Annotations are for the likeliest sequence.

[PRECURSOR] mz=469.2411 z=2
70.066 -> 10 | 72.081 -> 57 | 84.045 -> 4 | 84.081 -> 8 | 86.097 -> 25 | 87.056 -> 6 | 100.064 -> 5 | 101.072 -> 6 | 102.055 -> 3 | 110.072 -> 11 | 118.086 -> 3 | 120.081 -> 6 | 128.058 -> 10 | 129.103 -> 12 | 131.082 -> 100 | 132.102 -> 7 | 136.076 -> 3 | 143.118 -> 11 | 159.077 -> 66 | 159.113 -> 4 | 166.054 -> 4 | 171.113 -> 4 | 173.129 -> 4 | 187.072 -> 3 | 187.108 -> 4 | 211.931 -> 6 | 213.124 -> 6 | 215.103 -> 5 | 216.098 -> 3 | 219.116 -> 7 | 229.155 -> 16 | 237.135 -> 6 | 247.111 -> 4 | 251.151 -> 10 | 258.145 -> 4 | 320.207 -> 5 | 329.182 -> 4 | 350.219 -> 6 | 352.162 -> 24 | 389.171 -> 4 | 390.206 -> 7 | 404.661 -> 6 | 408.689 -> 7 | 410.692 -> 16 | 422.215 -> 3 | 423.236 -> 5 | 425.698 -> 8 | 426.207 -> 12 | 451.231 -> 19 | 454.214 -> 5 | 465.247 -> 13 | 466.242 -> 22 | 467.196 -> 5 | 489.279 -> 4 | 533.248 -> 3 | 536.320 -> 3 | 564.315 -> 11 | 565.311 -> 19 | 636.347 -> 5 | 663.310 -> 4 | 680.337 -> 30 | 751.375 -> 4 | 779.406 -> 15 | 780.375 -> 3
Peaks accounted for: 70.066: immonium P, 72.081: immonium V, 87.056: immonium N, 110.072: immonium H, 118.086: y1, 131.082: a2, 143.118: int AV-CO, 159.077: b2, 171.113: int AV, 215.103: y2-NH3, 237.135: int VH, 258.145: b3, 329.182: y3, 352.162: int DVH, 390.206: y7++, 451.231: int VDVH, 466.242: y4, 565.311: y5, 663.310: y6-NH3, 680.337: y6, 779.406: y7
Peptide: SAVDVHPNV (99%)
Formula: C40H64N12O14
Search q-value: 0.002
Protein's organism: Homo sapiens
Measured neutral mass: 936.468 Da

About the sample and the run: Sample origin: Homo sapiens. The sample: strain: HAP1; material: cultured cells; extract: HLA class I immunopeptides (W6/32 immunoprecipitation). Undigested sample; no protease applied. Instrument: Q Exactive HF, HCD.